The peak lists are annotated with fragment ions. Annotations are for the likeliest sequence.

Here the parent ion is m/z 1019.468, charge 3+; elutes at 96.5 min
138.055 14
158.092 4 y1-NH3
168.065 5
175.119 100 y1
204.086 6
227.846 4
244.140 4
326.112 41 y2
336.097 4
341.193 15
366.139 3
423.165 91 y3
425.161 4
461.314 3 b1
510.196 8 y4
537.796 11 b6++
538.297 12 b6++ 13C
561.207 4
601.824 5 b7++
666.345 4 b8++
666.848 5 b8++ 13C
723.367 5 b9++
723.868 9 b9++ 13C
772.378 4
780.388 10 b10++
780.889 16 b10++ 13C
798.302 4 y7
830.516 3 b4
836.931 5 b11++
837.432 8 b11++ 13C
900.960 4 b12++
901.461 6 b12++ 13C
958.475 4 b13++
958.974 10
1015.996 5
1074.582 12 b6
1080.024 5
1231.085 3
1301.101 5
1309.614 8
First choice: (tmtpro)-RQLQEDQENNLQDNQTSNSSPC(triox)R
Assignment confidence: high
Other candidates: n/a
Molecular formula: C112[13C]7H195N39[15N]2O51S | Calculated monoisotopic mass: 3055.3822 Da | Matched intensity: 78% | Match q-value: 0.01 | Source protein: PHD finger protein 3 (PHF3, Q92576) | Position in protein: 1595-1617 | Species: Homo sapiens | Neutral mass: 3055.382 Da

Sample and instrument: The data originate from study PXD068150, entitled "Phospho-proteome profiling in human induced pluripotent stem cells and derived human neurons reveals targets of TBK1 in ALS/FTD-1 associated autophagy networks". Taxon: Homo sapiens. Conditions of this sample: method: TMTpro 18-plex, Orbitrap HCD MS2. The enzyme used for digestion was trypsin. Fragmentation was carried out by HCD.